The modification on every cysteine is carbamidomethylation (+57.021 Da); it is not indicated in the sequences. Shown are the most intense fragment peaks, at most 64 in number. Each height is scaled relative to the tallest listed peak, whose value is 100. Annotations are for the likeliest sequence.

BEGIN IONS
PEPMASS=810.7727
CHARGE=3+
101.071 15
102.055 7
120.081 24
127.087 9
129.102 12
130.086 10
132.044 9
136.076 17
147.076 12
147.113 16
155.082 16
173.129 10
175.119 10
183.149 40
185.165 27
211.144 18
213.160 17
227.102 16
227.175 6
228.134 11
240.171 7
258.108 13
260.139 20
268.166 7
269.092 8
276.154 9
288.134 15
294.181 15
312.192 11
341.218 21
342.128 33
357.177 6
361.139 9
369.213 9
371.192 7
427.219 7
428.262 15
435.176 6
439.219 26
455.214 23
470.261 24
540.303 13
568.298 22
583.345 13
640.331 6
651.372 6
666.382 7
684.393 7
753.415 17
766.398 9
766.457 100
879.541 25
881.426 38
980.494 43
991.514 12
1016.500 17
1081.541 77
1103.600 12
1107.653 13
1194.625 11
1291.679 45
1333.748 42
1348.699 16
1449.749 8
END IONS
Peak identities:
147.113,y1 +K
276.154,y2 +E
439.219,y3 +Y
651.372,y5 +VI
766.398,y6 +D
881.426,y7 +D
980.494,y8 +V
1081.541,y9 +T
1194.625,y10 +I
1291.679,y11 +P
1348.699,y12 +G
1449.749,y13 +T
213.160,b2 +IV
341.218,b3 +Q
470.261,b4 +E
583.345,b5 +I
684.393,b6 +T
129.102,y1-H2O
130.086,y1-NH3
666.382,b6-H2O
753.415,b7-H2O
185.165,a2
127.087,internal GP-CO
155.082,internal GP
183.149,internal PL-CO
211.144,internal PL
228.134,internal VQ
258.108,internal QE
268.166,internal GPI
294.181,internal PLT-H2O
312.192,internal PLT
357.177,internal VQE
369.213,internal PLTG
371.192,internal QEI
101.071,imm. Q
102.055,imm. E
136.076,imm. Y
Top candidate: IVQEITSPLTGPITVDDVIYEK
Estimated probability: 0.99
Not ruled out: none
PTMs: none
Elemental formula: C110H180N24O37
Monoisotopic mass: 2429.2941 Da
Precursor error: +0.9 ppm
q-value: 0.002
Order not fixed by the main ion series: I1-V2, S7-L9, V18-I19

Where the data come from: Organism(s): Nicotiana benthamiana. Sample details: material: leaf; extract: streptavidin-enriched biotinylated proteins; treatment: biotin labelling; method: Q Exactive HF, top7; pooled peak list. Digested with trypsin. Fragment peaks have been charge-reduced to 1+ wherever their charge could be determined.